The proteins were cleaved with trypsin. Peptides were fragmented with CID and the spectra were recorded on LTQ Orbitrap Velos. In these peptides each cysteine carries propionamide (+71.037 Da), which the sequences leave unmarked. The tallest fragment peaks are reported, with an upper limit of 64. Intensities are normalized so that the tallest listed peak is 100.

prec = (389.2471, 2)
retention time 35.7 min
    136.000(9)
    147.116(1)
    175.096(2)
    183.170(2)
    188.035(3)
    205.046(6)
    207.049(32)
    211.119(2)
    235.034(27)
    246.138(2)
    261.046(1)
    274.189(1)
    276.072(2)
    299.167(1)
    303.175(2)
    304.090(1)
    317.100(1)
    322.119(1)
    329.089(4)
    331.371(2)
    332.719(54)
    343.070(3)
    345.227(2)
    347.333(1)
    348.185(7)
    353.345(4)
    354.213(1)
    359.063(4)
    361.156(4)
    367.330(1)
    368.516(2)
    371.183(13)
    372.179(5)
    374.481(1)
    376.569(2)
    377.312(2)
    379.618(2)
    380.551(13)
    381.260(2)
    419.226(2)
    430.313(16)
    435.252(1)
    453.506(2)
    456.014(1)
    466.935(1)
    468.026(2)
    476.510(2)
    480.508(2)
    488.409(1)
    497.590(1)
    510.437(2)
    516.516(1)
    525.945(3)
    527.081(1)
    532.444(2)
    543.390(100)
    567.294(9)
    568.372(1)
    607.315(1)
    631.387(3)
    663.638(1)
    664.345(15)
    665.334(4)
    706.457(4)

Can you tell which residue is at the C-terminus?
Lysine, symbol K.

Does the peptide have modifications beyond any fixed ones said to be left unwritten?
No, nothing to report.

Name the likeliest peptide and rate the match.
AYLALVK
Match probability: 99%

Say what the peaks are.
m/z 543.39: y5
m/z 430.31: y4
m/z 348.19: b3
m/z 706.46: y6
m/z 631.39: b6
m/z 419.23: b4
m/z 345.23: y6-NH3++
m/z 147.12: y1